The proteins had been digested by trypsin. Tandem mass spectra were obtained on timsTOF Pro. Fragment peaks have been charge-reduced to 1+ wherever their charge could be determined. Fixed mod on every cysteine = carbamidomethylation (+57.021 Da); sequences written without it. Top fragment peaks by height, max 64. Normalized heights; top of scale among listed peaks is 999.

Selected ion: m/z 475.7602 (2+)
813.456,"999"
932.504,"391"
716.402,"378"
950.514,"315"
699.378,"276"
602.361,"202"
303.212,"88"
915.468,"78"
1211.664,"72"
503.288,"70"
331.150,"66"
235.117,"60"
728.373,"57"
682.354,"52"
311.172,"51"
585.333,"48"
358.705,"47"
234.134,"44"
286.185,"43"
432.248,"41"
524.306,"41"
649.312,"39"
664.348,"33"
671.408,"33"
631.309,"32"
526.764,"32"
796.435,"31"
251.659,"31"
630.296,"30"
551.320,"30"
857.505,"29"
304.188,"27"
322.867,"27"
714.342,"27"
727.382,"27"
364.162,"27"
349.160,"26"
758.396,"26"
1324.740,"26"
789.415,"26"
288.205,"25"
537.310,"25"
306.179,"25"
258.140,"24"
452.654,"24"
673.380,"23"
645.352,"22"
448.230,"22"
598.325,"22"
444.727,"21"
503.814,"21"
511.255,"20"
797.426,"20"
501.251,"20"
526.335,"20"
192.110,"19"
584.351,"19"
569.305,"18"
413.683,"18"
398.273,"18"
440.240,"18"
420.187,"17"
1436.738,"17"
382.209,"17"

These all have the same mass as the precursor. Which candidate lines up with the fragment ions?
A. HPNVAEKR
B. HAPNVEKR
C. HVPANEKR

A, which is HPNVAEKR. Matched fragment ions of the b and y series: 9 for A, 2 for B and 2 for C.

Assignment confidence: 0.99
Fragment annotation:
* 303.212 = y2
* 503.288 = y4
* 602.361 = y5
* 716.402 = y6
* 358.705 = y6^2+
* 813.456 = y7
* 235.117 = b2
* 349.160 = b3
* 448.230 = b4
* 286.185 = y2-NH3
* 584.351 = y5-H2O
* 585.333 = y5-NH3
* 699.378 = y6-NH3
* 796.435 = y7-NH3
* 331.150 = b3-H2O
* 501.251 = b5-H2O
* 630.296 = b6-H2O
* 758.396 = b7-H2O
* 950.514 = prec
* 311.172 = PNV internal
* 382.209 = PNVA internal